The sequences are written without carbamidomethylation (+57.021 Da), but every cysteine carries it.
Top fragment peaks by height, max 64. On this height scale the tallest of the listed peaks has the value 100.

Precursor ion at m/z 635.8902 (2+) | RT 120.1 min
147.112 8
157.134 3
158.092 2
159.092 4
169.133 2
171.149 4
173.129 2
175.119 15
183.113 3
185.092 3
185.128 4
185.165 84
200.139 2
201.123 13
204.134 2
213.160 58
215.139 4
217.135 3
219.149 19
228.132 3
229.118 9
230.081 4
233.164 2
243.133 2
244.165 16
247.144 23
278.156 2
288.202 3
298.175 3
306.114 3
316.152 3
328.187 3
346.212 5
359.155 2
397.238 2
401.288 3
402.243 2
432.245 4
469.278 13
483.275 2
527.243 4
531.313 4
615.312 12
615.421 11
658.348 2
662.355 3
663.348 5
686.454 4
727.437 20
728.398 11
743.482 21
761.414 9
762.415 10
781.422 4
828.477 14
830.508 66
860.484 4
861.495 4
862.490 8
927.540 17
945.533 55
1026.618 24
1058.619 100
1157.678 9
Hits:
1. IVLDSGATLLIR, probability 99%
Mods: none | Elemental formula: C57H103N15O17 | Calculated mass: 1269.7656 Da | Precursor mass error: +0.2 ppm | Matched intensity: 60% | Backbone bonds with an ion: 10 of 11 | Protein: Zinc protease (B9G79_00390, A0A1Z3N3S6) | Position in protein: 463-474 | Species: Bdellovibrio bacteriovorus | Observed mass: 1269.766 Da | Stretches of unproven order: T8-L9
Fragment annotation: y1-NH3 (158.092), y1 (175.119), a2 (185.165), int(LD-CO) (201.123), b2 (213.160), int(TL) (215.139), int(LD) (229.118), y2 (288.202), int(LDS) (316.152), int(VLD) (328.187), y3 (401.288), y5 (615.421), y6 (686.454), y7 (743.482), y8 (830.508), y9 (945.533), y10 (1058.619), y11 (1157.678)

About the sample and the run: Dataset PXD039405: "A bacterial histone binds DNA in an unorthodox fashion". Recorded for this sample: organism: Bdellovibrio bacteriovorus; material: cells; extract: whole cell extract; method: Q Exactive, HCD, 120 min gradient. The proteins were cleaved with trypsin. Fragmentation by HCD.